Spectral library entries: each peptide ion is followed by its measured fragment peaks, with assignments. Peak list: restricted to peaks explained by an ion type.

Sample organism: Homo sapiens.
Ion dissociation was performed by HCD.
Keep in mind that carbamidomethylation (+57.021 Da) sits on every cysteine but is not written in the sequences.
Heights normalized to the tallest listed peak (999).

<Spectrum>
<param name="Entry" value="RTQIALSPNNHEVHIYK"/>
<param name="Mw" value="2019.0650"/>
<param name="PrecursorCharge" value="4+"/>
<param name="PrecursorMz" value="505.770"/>
<ms2>
<peak mz="129.102" intensity="211" annotation="y1-H2O"/>
<peak mz="130.086" intensity="84" annotation="y1-NH3"/>
<peak mz="136.075" intensity="374" annotation="immonium Y"/>
<peak mz="147.112" intensity="188" annotation="y1"/>
<peak mz="310.175" intensity="286" annotation="y2"/>
<peak mz="358.218" intensity="91" annotation="a3"/>
<peak mz="386.213" intensity="999" annotation="b3"/>
<peak mz="417.546" intensity="95" annotation="y10³⁺"/>
<peak mz="423.258" intensity="88" annotation="y3"/>
<peak mz="471.301" intensity="265" annotation="a4"/>
<peak mz="499.298" intensity="659" annotation="b4"/>
<peak mz="542.339" intensity="112" annotation="a5"/>
<peak mz="560.320" intensity="87" annotation="y4"/>
<peak mz="570.335" intensity="539" annotation="b5"/>
<peak mz="617.305" intensity="101" annotation="y10-NH3²⁺"/>
<peak mz="625.816" intensity="721" annotation="y10²⁺"/>
<peak mz="660.821" intensity="86" annotation="y11-NH3²⁺"/>
<peak mz="661.327" intensity="98" annotation="y11-NH3²⁺ 13C"/>
<peak mz="669.332" intensity="373" annotation="y11²⁺"/>
<peak mz="683.417" intensity="160" annotation="b6"/>
<peak mz="725.873" intensity="197" annotation="y12²⁺"/>
<peak mz="761.395" intensity="117" annotation="y13²⁺"/>
</ms2>
</Spectrum>
Reliability: 99%